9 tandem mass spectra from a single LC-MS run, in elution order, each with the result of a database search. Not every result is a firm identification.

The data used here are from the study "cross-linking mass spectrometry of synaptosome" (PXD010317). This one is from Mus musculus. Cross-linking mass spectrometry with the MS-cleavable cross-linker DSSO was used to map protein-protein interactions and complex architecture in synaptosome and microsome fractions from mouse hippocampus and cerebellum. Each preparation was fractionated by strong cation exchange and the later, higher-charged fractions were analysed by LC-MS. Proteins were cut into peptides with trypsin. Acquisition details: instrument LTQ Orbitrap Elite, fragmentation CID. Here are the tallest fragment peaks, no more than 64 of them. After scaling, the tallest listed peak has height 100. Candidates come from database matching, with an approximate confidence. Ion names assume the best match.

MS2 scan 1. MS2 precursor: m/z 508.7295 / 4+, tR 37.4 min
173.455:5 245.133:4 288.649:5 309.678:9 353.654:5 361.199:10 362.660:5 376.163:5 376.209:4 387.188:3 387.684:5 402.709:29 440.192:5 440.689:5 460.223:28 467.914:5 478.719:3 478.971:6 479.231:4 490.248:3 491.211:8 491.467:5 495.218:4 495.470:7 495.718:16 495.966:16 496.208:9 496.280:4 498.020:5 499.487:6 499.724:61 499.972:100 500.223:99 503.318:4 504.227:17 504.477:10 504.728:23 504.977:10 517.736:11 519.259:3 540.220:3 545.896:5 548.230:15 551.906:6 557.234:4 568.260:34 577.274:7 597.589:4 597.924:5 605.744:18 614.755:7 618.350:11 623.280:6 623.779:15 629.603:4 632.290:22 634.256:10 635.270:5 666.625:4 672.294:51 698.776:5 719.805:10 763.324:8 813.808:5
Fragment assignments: none made
Proposed sequence: no confident match

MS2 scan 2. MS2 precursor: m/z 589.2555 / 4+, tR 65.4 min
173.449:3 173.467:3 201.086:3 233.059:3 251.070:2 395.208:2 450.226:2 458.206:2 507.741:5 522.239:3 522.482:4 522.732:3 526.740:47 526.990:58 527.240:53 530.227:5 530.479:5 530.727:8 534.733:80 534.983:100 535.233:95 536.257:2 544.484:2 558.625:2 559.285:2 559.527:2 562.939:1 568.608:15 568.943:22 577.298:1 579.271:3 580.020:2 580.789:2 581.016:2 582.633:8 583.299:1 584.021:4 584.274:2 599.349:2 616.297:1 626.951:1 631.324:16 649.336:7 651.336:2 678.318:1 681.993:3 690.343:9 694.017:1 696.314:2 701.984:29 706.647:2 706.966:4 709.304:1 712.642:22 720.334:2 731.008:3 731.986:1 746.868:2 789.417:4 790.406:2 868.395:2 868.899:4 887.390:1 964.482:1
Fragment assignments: none made
Proposed sequence: no peptide assigned

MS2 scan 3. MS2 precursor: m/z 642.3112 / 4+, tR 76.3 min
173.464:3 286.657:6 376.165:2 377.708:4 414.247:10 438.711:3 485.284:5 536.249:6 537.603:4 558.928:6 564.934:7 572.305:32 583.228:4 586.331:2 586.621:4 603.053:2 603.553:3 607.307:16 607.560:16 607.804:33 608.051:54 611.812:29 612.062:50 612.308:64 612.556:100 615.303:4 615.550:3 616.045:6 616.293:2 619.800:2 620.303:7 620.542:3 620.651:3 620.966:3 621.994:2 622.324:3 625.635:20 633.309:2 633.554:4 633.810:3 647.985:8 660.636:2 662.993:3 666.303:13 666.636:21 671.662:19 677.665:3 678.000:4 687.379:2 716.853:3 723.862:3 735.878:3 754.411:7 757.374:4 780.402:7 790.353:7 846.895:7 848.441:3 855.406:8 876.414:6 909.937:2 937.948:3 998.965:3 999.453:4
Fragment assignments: none made
Proposed sequence: unidentified

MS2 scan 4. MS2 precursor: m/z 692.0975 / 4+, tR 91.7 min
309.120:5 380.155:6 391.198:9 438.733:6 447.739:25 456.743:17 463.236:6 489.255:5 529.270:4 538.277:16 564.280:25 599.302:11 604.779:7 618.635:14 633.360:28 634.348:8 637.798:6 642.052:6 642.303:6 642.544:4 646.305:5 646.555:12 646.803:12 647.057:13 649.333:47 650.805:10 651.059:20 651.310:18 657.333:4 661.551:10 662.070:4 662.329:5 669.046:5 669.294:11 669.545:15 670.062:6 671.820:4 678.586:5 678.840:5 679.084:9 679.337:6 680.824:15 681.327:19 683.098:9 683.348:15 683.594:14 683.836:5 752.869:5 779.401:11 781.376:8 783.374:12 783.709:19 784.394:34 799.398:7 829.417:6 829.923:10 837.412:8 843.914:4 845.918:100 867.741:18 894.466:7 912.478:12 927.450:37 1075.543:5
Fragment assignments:
845.918,y15++
564.280,y15+++
927.450,y16++
618.635,y16+++
784.394,y21+++
799.398,b8+
912.478,b9+
1075.543,b10+
837.412,y15-NH3++
681.327,b7-NH3+
894.466,b9-H2O+
Proposed sequence: QQSAPVSTLYPSTSNLLTNHQHEGR
How sure: low

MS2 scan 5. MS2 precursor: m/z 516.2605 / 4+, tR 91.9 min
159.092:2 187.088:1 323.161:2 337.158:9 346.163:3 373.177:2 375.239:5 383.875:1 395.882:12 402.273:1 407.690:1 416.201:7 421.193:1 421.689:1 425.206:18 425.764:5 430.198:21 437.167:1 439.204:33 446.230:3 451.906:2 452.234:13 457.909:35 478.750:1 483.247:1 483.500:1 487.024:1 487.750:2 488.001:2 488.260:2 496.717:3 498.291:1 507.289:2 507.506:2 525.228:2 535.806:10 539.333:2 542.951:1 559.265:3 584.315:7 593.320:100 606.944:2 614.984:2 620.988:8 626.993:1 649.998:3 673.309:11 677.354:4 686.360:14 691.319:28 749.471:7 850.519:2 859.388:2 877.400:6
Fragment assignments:
402.273,y4+
539.333,y5+
749.471,y7+
375.239,y7++
850.519,y8+
425.764,y8++
535.806,y10++
691.319,b8+
346.163,b8++
877.400,b9+
439.204,b9++
498.291,y9-H2O++
584.315,y11-NH3++
677.354,y12-NH3++
673.309,b8-H2O+
337.158,b8-H2O++
859.388,b9-H2O+
430.198,b9-H2O++
159.092,imm W
Proposed sequence: GGSPHSPAWNGYTPLHIAAK via the M+1 peak
How sure: high
Modified residues: none
Monoisotopic mass: 2060.0228 Da
Matched intensity: 38%
Cleavages seen: 7 of 19

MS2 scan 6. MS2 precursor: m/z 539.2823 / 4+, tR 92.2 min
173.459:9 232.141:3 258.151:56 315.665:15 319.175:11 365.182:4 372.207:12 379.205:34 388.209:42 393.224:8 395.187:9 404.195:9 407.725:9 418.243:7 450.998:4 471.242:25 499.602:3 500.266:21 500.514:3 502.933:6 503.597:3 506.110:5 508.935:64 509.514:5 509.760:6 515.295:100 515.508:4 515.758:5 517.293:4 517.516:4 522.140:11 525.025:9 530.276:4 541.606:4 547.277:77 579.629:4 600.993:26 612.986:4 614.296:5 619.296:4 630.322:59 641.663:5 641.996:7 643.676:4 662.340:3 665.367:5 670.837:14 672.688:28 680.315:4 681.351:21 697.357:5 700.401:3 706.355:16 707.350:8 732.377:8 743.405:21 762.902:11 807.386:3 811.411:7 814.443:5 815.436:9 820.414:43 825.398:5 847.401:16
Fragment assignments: none made
Proposed sequence: no peptide assigned

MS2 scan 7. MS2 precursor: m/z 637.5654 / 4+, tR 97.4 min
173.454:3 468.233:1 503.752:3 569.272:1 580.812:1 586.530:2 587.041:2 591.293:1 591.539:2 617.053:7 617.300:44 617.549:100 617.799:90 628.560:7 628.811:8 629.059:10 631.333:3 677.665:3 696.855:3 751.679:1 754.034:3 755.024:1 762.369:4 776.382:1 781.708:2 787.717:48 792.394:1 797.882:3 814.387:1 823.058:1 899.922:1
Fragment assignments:
580.812,y11++
631.333,y12++
696.855,y13++
762.369,y14++
797.882,y15++
677.665,y19+++
754.034,y21+++
787.717,y22+++
468.233,b9-H2O++
503.752,b10-H2O++
569.272,b11-H2O++
Proposed sequence: SVTTQGHELAMMTYHGNSGLLATK
How sure: high
Modified residues: none
Monoisotopic mass: 2546.2257 Da
Precursor error: +2.6 ppm
Matched intensity: 20%
Cleavages seen: 8 of 23
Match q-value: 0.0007

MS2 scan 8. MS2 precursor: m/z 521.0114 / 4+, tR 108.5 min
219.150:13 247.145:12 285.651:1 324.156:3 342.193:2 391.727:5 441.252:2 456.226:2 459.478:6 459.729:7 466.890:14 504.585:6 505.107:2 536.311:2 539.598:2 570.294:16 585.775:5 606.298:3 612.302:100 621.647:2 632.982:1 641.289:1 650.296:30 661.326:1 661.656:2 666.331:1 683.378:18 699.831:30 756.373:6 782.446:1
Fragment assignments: none made
Proposed sequence: unidentified

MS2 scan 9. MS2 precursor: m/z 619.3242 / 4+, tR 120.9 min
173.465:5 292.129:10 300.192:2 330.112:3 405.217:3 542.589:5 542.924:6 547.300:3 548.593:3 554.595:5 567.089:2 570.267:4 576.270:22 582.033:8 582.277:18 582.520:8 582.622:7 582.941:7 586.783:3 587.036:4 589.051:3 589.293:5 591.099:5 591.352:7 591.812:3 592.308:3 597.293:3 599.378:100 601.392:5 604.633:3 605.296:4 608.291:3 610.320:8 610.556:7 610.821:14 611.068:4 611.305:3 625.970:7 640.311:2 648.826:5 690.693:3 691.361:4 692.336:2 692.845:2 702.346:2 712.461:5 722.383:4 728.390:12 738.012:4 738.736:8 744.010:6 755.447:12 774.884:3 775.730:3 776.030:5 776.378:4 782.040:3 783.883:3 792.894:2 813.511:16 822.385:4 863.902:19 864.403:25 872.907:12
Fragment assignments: none made
Proposed sequence: none found